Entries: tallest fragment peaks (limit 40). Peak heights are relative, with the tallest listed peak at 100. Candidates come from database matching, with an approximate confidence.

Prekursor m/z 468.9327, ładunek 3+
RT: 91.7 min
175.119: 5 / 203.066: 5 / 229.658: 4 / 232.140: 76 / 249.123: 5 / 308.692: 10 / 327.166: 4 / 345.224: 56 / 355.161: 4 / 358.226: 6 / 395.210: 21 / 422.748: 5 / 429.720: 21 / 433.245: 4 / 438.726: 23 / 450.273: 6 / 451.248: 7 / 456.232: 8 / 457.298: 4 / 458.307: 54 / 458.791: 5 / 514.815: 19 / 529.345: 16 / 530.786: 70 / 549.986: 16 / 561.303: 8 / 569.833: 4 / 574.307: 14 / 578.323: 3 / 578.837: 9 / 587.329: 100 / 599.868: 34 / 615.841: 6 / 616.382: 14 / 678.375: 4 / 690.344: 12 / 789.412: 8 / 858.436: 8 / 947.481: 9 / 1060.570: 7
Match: FTLAGAEVSALLGR [99%]
PTMs: none; Molecular formula: C63H105N17O19; Monoisotopic mass: 1403.7773 Da; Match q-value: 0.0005; Observed mass: 1403.776 Da; Order not shown by the fragments: F1-T2, L3-A4, G5-A6
Marked peaks:
- y1+, 175.119
- y2+, 232.140
- y3+, 345.224
- y4+, 458.307
- y4++, 229.658
- y5+, 529.345
- y6+, 616.382
- y6++, 308.692
- y7++, 358.226
- y8++, 422.748
- y12++, 578.837
- b2+, 249.123
- b4+, 433.245
- b6+, 561.303
- b7+, 690.344
- b8+, 789.412
- b10+, 947.481
- b11+, 1060.570
- y12-H2O++, 569.833
- b9-H2O+, 858.436

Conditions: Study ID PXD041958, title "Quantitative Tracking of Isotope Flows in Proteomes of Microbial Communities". The study develops a proteomic stable isotope probing method that identifies and quantifies 15N incorporation into thousands of proteins from microbial community samples. It was validated with acid mine drainage biofilm standards of known 15N enrichment and then used to follow 15N flow from established into regrowing biofilms over time. These runs are repeat injections of one dynamic SIP sample at the first time point. Recorded for this sample: organism: acid mine drainage microbial community; material: biofilm; time: time point 0; setting: laboratory bioreactor, 40 °C, aerobic. Proteolysis: trypsin. Precursors were fragmented using CID; instrument: LTQ Orbitrap Velos.